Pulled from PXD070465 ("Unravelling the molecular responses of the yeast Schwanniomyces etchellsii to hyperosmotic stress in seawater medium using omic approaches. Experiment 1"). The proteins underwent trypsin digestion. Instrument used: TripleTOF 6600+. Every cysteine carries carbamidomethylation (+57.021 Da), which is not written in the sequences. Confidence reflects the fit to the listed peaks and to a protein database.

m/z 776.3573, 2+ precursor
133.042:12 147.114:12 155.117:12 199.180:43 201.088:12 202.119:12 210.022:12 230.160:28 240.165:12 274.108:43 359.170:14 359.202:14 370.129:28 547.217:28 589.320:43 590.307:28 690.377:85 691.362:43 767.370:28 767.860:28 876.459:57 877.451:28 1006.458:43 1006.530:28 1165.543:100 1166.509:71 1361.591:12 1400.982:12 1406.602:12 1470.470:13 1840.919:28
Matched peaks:
147.114	y1
589.320	y6
690.377	y7
876.459	y8
1165.543	y10
274.108	b3
547.217	b5
767.860	precursor-NH3++
133.042	imm C(cam)
Sequence: TGDICEWTSNGALK - confident, 99%
Mods: only the fixed ones | Molecular formula: C65H102N18O24S | Backbone bonds with an ion: 7 of 13 | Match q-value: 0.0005 | Observed mass: 1550.700 Da | Residues the ladder does not order: T1-D3, S9-L13